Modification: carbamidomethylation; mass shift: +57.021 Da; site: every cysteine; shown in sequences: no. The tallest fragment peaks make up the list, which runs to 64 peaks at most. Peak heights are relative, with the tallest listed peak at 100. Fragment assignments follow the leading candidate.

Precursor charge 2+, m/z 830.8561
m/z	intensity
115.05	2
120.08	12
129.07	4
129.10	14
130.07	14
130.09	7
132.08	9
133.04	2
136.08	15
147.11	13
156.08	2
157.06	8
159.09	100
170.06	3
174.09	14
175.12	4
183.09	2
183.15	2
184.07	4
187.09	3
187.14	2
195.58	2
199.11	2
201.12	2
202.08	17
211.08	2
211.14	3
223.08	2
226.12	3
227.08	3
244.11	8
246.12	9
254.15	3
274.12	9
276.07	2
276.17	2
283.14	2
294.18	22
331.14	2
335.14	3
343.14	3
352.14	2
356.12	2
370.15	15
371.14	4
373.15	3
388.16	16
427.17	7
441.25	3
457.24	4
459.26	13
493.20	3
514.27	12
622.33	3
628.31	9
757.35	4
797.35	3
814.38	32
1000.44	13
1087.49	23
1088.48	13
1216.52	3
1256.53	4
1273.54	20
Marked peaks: 147.11 (y1+) | 294.18 (y2+) | 457.24 (y3+) | 514.27 (y4+) | 628.31 (y5+) | 757.35 (y6+) | 814.38 (y7+) | 1000.44 (y8+) | 1087.49 (y9+) | 1216.52 (y10+) | 1273.54 (y11+) | 202.08 (b2+) | 388.16 (b3+) | 129.10 (y1-H2O+) | 130.09 (y1-NH3+) | 276.17 (y2-H2O+) | 797.35 (y7-NH3+) | 1256.53 (y11-NH3+) | 184.07 (b2-H2O+) | 370.15 (b3-H2O+) | 371.14 (b3-NH3+) | 427.17 (b4-H2O+) | 174.09 (a2+) | 244.11 (internal WG) | 246.12 (internal SW-CO) | 274.12 (internal SW) | 331.14 (internal SWG) | 335.14 (internal NGY) | 373.15 (internal WGE) | 120.08 (immonium F) | 136.08 (immonium Y) | 159.09 (immonium W)
Call: NSWGESWGENGYFK
Probability: 99%
Mods: none
Molecular formula: C76H97N19O24
Precursor mass error: +1.4 ppm
Precursor neutral mass: 1659.698 Da
Residues the ladder does not order: N1-S2

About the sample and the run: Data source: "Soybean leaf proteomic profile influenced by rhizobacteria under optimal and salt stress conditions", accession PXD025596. This sample is of Glycine max origin. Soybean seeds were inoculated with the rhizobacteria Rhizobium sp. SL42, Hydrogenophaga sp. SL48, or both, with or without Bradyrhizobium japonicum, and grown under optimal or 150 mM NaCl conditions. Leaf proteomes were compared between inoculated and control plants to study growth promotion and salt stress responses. enzyme=trypsin. The experiment used Q Exactive HF as its mass spectrometer.